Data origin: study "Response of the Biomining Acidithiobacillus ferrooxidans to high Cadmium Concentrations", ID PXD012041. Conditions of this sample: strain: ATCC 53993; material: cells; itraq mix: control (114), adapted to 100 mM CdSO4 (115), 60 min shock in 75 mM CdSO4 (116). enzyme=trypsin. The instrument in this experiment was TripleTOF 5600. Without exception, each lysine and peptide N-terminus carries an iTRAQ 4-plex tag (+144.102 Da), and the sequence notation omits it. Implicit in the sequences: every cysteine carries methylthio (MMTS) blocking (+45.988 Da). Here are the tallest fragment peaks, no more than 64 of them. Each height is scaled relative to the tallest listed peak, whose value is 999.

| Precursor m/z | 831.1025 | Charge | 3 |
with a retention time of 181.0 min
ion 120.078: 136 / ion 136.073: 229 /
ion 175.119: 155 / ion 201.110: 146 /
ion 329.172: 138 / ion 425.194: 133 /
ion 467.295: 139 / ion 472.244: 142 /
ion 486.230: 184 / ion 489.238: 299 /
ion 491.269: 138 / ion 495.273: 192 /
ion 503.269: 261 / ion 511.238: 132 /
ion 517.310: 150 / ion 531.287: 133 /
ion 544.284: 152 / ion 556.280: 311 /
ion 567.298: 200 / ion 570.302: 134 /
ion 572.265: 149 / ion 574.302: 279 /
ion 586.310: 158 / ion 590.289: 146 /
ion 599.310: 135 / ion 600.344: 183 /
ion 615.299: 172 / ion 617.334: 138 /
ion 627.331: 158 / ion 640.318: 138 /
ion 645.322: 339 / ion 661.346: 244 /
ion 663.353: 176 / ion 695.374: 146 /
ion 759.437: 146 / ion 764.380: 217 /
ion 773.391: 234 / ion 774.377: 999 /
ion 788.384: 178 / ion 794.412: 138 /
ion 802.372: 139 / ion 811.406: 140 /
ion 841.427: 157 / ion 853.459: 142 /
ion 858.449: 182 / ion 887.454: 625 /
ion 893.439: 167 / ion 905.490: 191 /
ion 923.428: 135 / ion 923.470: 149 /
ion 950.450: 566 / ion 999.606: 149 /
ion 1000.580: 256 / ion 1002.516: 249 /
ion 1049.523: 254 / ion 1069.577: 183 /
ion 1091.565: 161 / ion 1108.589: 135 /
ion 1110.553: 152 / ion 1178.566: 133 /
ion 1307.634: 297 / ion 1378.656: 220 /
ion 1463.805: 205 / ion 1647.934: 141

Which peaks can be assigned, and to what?
y1 +R 175.119
y5 764.380
y6 +E 893.439
y7 +G 950.450
y8 +V 1049.523
y9 +E 1178.566
y11 +AE 1378.656
b5 574.302
b6 +A 645.322
b7 +E 774.377
b8 +L 887.454
y4-H2O 599.310
b5-H2O 556.280
b6-H2O 627.331
immonium F 120.078

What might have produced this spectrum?
EAASAAELIIAEEVGEFQQWR (very strong)

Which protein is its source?
Glutamyl-tRNA reductase (hemA, A0A2W1K2F3), residues 336 to 356.

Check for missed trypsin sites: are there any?
None were missed.

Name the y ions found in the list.
y1, y5, y6, y7, y8, y9 and y11.

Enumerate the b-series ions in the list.
b5, b6, b7 and b8.